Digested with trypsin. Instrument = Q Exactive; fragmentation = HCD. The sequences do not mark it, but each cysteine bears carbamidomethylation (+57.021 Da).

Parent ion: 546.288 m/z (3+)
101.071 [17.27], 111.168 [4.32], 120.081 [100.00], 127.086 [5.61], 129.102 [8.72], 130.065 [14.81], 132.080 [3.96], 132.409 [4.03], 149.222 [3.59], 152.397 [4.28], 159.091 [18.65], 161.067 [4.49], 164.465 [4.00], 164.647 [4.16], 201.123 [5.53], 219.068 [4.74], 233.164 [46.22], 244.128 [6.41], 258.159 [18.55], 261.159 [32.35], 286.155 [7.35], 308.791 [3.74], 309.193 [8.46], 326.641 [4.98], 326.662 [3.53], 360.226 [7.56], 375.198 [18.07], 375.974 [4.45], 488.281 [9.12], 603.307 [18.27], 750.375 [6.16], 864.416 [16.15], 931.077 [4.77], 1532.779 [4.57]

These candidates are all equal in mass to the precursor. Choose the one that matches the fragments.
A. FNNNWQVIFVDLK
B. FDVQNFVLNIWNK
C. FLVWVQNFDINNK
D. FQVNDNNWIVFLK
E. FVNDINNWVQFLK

Option C, FLVWVQNFDINNK. Matched b and y ion counts: 0 for A, 1 for B, 7 for C, 1 for D and 0 for E.

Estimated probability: 99%
Fragment matches:
120.081 → F immonium
233.164 → a2
261.159 → b2
159.091 → W immonium
258.159 → int VW-CO
603.307 → y5
375.198 → y3
101.071 → Q immonium
864.416 → y7
488.281 → y4
129.102 → y1-H2O
360.226 → b3
286.155 → int VW
244.128 → y2-NH3
750.375 → y6